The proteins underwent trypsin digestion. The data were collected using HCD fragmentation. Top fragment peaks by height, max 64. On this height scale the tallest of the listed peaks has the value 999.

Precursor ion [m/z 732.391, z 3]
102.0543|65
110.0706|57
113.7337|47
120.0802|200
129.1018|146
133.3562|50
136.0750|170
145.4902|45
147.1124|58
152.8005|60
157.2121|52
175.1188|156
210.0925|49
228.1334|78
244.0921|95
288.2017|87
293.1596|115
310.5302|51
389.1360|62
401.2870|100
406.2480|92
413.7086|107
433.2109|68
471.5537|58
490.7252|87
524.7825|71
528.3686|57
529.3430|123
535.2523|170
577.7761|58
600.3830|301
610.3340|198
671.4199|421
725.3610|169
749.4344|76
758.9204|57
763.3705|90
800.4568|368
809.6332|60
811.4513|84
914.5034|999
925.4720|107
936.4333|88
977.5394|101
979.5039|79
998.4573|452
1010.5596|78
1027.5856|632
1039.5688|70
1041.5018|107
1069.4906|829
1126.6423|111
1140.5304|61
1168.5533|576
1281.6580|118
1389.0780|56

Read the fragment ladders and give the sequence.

A precursor at m/z 732.391 with charge 3+ means a neutral mass of 2194.151 Da.

The y ions, taken from the C-terminus, build up from water plus a proton (19.018):
y1 175.1188: +156.1010 = R
y2 288.2017: +113.0829 = L/I
y3 401.2870: +113.0853 = L/I
y4 529.3430: +128.0560 = Q
y5 600.3830: +71.0400 = A
y6 671.4199: +71.0369 = A
y7 800.4568: +129.0369 = E
y8 914.5034: +114.0466 = N
y9 1027.5856: +113.0822 = L/I
y10 1126.6423: +99.0567 = V
From the last y ion to the intact peptide (MH+): 1068.52 = an unresolved gap

Here is the b series, read from the N-terminus and starting from a proton (1.007):
b(n) 293.1596: +292.1523 = an unresolved gap
b(n) 406.2480: +113.0884 = L/I
b(n) 610.3340: +204.0860 = perhaps F + G (order unknown)
b(n) 725.3610: +115.0270 = D
b(n) 998.4573: +273.0963 = perhaps C(+57.02) + L/I, or S + W (order unknown)
b(n) 1069.4906: +71.0333 = A
b(n) 1168.5533: +99.0627 = V

These singly charged ions give only part of the sequence: {292.1523}L{204.0860}D{273.0963}AVLNEAAQLLR. Any L could be I.

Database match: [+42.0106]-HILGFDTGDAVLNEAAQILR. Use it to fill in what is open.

[+42.0106]-HI accounts for the 292.1523 gap (calc. 292.154).
GF accounts for the 204.0860 gap (calc. 204.090).
TGD accounts for the 273.0963 gap (calc. 273.096).
Peptide mass: 2194.138 Da (calculated).

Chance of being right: 0.90
Ion assignments:
* 102.0543 = E immonium
* 110.0706 = H immonium
* 120.0802 = F immonium
* 175.1188 = y1
* 228.1334 = internal-LN
* 244.0921 = internal-NE
* 288.2017 = y2
* 293.1596 = b2
* 401.2870 = y3
* 406.2480 = b3
* 413.7086 = b7^2
* 433.2109 = b8-H2O^2
* 490.7252 = b9-H2O^2
* 529.3430 = y4
* 535.2523 = b10^2
* 600.3830 = y5
* 610.3340 = b5
* 671.4199 = y6
* 725.3610 = b6
* 800.4568 = y7
* 914.5034 = y8
* 998.4573 = b9
* 1010.5596 = y9-NH3
* 1027.5856 = y9
* 1041.5018 = a10
* 1069.4906 = b10
* 1126.6423 = y10
* 1168.5533 = b11
* 1281.6580 = b12